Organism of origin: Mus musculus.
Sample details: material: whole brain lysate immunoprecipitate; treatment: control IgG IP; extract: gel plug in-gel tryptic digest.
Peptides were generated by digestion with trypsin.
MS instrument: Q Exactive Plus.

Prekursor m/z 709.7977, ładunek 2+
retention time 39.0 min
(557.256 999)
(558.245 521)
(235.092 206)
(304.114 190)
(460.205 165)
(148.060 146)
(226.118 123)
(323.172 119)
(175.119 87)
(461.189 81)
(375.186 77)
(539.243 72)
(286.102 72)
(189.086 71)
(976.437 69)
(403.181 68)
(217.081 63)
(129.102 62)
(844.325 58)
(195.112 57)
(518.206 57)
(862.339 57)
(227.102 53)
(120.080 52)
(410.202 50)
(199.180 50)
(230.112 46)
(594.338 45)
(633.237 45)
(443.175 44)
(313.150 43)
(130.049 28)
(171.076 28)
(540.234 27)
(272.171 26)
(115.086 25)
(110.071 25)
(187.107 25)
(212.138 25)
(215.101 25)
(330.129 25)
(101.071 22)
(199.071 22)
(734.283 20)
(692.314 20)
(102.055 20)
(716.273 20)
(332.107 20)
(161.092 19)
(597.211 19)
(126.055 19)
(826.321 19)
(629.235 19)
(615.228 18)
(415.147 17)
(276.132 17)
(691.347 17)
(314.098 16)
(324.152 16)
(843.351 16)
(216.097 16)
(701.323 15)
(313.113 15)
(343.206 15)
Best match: TSDVN[Deamidated]DTQPPQSE
Conf.: secure, 99%
Calculated monoisotopic mass: 1417.5845 Da
Precursor neutral mass: 1417.581 Da
Order not shown by the fragments: T1-S2, P10-Q11
Matched peaks:
101.071,imm. Q
102.055,imm. E
130.049,y1-H2O
148.060,y1
161.092,a2
171.076,b2-H2O
187.107,int(DV-CO)
189.086,b2
195.112,int(PP)
215.101,int(DV)
216.097,int(QS)
217.081,y2-H2O
226.118,int(QP)
230.112,int(TQ)
235.092,y2
286.102,b3-H2O
304.114,b3
313.150,int(PQS)
314.098,int(N[Deamidated]DT-H2O)
323.172,int(QPP)
330.129,int(DVN[Deamidated])
332.107,int(N[Deamidated]DT)
375.186,a4
403.181,b4
410.202,int(PPQS)
443.175,y4-NH3
460.205,y4
518.206,b5
539.243,y5-H2O
540.234,y5-NH3
557.256,y5
615.228,b6-H2O
633.237,b6
716.273,b7-H2O
734.283,b7
844.325,b8-H2O
862.339,b8